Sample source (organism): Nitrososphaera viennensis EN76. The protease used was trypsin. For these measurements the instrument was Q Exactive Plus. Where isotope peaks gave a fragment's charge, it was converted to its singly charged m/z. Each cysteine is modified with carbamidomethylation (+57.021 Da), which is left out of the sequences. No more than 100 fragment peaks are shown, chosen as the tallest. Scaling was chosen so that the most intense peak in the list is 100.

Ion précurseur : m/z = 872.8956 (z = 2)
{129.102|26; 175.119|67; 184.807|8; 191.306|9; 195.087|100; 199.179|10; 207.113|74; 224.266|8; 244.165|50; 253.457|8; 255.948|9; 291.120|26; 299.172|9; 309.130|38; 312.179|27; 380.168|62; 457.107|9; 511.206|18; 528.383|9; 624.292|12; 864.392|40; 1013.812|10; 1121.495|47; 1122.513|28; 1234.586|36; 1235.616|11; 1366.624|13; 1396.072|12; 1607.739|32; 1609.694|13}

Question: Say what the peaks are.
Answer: y1+ 175.119, y2+ 312.179, y6+ 864.392, y8+ 1121.495, y9+ 1234.586, y13+ 1607.739, b2+ 195.087, b3+ 309.130, b4+ 380.168, b5+ 511.206, b6+ 624.292, b3-H2O+ 291.120

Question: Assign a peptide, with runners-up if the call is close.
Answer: HGNAMIEQFFEEHR (prob. 99%)

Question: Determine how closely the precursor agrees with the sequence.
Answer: From the calculated m/z, 872.8966, an error of -1.2 ppm follows.